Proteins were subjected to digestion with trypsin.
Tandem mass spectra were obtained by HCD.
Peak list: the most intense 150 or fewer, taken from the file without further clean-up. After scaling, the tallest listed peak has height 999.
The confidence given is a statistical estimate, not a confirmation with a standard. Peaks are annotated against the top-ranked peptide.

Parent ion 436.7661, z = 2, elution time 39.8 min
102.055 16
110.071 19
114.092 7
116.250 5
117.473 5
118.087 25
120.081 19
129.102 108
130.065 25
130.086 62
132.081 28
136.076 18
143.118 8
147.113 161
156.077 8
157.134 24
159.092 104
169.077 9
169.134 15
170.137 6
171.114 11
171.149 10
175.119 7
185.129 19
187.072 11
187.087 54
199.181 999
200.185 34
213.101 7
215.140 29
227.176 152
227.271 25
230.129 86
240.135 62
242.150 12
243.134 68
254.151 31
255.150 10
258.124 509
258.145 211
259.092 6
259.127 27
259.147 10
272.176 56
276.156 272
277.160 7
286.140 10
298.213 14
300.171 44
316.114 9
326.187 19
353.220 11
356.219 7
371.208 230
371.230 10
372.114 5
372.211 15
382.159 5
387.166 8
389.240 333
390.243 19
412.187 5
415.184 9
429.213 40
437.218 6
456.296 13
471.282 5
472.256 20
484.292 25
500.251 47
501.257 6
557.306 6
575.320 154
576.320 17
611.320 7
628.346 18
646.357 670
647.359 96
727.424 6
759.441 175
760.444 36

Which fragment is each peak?
y1 +K at 147.113, y2 +E at 276.156, y3 +L at 389.240, y4 +W at 575.320, y5 +A at 646.357, y6 +I at 759.441, b2 +LI at 227.176, b3 +A at 298.213, b4 +W at 484.292, y1-H2O at 129.102, y1-NH3 at 130.086, y2-H2O at 258.145, y3-H2O at 371.230, y4-H2O at 557.306, y5-H2O at 628.346, a2 at 199.181, a4 at 456.296, internal IA-CO at 157.134, internal IA at 185.129, internal LE-CO at 215.140, internal AW-CO at 230.129, internal LE at 243.134, internal AW at 258.124, internal WL-CO at 272.176, internal WL at 300.171, internal IAW at 371.208, internal WLE at 429.213, internal AWLE at 500.251, immonium E at 102.055, immonium W at 159.092, a2+i at 200.185, internal AW+i at 259.127, y2-H2O+i at 259.147, y2+i at 277.160, internal IAW+i at 372.211, y3+i at 390.243, internal AWLE+i at 501.257, y4+i at 576.320, y5+i at 647.359, y6+i at 760.444

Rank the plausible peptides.
LIAWLEK
Match confidence: near certain

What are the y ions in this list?
y1, y2, y3, y4, y5 and y6.

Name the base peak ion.
At m/z 199.181 the ion is a2, which denotes the first 2 residues (LI), charge 1+, minus CO.

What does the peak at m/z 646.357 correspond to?
m/z 646.357 is assigned as y5, that is, the last 5 residues (AWLEK), charge 1+.

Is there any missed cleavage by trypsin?
There are none.